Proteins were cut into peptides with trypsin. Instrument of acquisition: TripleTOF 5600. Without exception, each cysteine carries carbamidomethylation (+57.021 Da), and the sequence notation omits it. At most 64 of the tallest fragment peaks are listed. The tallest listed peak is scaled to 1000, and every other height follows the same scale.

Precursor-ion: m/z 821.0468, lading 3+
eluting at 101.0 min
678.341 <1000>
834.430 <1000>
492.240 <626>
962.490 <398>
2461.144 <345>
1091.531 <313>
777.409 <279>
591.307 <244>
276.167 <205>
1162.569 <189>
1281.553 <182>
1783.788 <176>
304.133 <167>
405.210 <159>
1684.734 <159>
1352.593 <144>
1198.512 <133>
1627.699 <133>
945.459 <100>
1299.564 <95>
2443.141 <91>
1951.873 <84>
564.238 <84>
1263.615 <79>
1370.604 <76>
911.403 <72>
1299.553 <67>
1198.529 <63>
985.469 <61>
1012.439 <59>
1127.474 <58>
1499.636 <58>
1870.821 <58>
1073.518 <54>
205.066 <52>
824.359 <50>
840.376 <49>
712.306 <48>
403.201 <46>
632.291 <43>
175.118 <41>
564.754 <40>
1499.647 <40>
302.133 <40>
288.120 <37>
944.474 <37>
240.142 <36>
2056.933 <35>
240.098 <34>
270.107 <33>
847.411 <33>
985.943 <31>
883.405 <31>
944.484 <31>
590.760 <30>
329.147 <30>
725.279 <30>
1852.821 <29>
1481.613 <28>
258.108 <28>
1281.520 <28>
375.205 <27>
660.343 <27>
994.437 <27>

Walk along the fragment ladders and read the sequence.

Neutral mass 2460.119 Da (precursor m/z 821.0468, 3+).

For the y series, read from the C-terminus and start from water plus a proton (19.018):
y1 175.118: +156.100 = R
y2 276.167: +101.049 = T
y3 405.210: +129.043 = E
y4 492.240: +87.030 = S
y5 591.307: +99.067 = V
y6 678.341: +87.034 = S
y7 777.409: +99.068 = V
y8 834.430: +57.021 = G
y9 962.490: +128.060 = Q
y10 1091.531: +129.041 = E
y11 1162.569: +71.038 = A
y12 1263.615: +101.046 = T
Going from the last y ion to the whole peptide (MH+): 1197.51 = a gap, not read here

Series: b; read from: N-terminus; start: a proton (1.007):
b2 205.066: +204.059 = a gap that could be G + M(+15.99)
b3 304.133: +99.067 = V
b4 403.201: +99.068 = V
b(n) 712.306: +309.105 = a gap, not read here
b(n) 840.376: +128.070 = Q
b(n) 911.403: +71.027 = A
b(n) 1012.439: +101.036 = T
b(n) 1127.474: +115.035 = D
b(n) 1198.512: +71.038 = A
b(n) 1299.564: +101.052 = T
b(n) 1370.604: +71.040 = A
b(n) 1499.647: +129.043 = E
b(n) 1627.699: +128.052 = Q
b(n) 1684.734: +57.035 = G
b(n) 1783.788: +99.054 = V
b(n) 1870.821: +87.033 = S
b(n) 2056.933: +186.112 = a gap that could be S + V
Step from the final b ion to the whole peptide (MH+ - H2O): 386.18 = a gap, not read here

What the steps support is [204.059 Da]VV[309.105 Da]QATDATAEQGVSVSETR; they leave the rest open.

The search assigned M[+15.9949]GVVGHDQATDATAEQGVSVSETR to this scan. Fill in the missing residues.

- M[+15.9949]G: calculated 204.057, observed 204.059
- GHD: calculated 309.107, observed 309.105
The peptide's calculated mass is 2460.119 Da.

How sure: 99%
Peak assignments: 175.12 = y1, 205.07 = b2, 240.10 = int EQ-H2O, 258.11 = int EQ, 270.11 = int ATD-H2O, 276.17 = y2, 288.12 = int ATD, 302.13 = int TAE, 304.13 = b3, 329.15 = int AEQ, 375.21 = a4, 403.20 = b4, 405.21 = y3, 492.24 = y4, 564.24 = b11^2, 590.76 = b12-H2O^2, 591.31 = y5, 678.34 = y6, 712.31 = b7, 777.41 = y7, 834.43 = y8, 840.38 = b8, 847.41 = b9-CH4SO, 883.41 = b18-H2O^2, 911.40 = b9, 944.48 = y9-H2O, 945.46 = y9-NH3, 962.49 = y9, 994.44 = b10-H2O, 1012.44 = b10, 1073.52 = y10-H2O, 1091.53 = y10, 1127.47 = b11, 1162.57 = y11, 1198.51 = b12, 1263.62 = y12, 1281.55 = b13-H2O, 1299.56 = b13, 1352.59 = b14-H2O, 1370.60 = b14, 1481.61 = b15-H2O, 1499.65 = b15, 1627.70 = b16, 1684.73 = b17, 1783.79 = b18, 1852.82 = b19-H2O, 1870.82 = b19, 1951.87 = b20-H2O, 2056.93 = b21